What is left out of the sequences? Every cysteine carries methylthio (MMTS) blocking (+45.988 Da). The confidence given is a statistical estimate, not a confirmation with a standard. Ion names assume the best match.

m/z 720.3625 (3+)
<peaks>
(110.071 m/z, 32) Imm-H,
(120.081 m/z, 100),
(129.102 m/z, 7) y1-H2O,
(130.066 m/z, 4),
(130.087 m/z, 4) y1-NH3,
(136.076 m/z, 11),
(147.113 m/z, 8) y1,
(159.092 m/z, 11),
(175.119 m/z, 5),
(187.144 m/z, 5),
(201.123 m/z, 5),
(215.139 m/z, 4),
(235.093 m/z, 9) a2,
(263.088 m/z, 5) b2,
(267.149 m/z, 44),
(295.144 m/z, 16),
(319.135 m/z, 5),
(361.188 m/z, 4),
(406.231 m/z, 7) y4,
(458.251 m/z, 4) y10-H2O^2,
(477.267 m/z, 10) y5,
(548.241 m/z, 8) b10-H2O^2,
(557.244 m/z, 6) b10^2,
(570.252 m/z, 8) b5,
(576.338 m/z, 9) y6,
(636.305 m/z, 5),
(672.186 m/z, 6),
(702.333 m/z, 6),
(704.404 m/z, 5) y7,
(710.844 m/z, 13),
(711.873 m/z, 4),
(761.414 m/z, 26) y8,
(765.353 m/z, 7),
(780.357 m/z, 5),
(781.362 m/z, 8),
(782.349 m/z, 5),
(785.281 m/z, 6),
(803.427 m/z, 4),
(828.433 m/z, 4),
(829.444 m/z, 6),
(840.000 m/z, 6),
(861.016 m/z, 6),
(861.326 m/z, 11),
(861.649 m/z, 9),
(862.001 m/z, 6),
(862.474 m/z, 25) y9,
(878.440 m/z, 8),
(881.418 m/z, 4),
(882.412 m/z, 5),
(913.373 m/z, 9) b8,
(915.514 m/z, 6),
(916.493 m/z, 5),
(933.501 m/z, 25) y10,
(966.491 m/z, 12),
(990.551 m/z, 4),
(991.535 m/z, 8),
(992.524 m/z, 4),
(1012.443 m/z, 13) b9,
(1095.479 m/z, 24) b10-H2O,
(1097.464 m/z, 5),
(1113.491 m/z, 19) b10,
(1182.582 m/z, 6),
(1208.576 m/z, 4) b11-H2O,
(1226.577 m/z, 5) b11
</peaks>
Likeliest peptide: CLAVHPDMVTIATGQVAGTTK
Assignment confidence: 99%
Other contenders: none close
Bond coverage: 13 of 20
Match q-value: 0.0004
Residues the ladder does not order: C1-L2, A3-H5, P6-M8, G18-T20

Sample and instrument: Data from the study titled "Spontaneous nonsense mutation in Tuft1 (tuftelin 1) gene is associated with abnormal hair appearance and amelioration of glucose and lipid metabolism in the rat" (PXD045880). Sample origin: Rattus norvegicus. The sample was digested using trypsin. Measured on Orbitrap Exploris 480 (HCD).